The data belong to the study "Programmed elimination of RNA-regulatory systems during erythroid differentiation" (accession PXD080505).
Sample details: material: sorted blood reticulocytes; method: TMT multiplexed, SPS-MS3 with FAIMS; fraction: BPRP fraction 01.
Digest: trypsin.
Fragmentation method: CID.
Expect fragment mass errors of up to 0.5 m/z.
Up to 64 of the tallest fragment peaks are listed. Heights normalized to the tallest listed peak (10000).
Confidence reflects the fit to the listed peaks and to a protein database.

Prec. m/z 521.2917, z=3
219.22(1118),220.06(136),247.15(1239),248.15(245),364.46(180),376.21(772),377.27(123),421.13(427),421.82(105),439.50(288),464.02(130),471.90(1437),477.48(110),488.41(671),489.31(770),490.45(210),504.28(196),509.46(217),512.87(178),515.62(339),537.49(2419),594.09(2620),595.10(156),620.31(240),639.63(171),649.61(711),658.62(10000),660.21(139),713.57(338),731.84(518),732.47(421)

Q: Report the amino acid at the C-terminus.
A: Lysine [K].

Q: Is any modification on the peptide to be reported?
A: Yes, this peptide has a TMT 6/10/11-plex tag on K11.

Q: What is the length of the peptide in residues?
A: Number of residues: 11.

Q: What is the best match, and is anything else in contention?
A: VFELMTNLHTK[TMT6plex], 0.99

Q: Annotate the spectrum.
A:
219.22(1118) a2,220.06(136) none,247.15(1239) b2,248.15(245) none,364.46(180) none,376.21(772) none,377.27(123) none,421.13(427) y5++,421.82(105) none,439.50(288) none,464.02(130) none,471.90(1437) y6++,477.48(110) none,488.41(671) none,489.31(770) b4,490.45(210) b4 iso1,504.28(196) none,509.46(217) none,512.87(178) none,515.62(339) none,537.49(2419) y7++,594.09(2620) y8++ or b10++,595.10(156) none,620.31(240) b5,639.63(171) none,649.61(711) none,658.62(10000) y9++,660.21(139) none,713.57(338) none,731.84(518) y10++,732.47(421) none

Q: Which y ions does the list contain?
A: y5, y6, y7, y9 and y10.

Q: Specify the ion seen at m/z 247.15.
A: The ion b2 accounts for m/z 247.15: the first 2 residues (VF), charge 1+.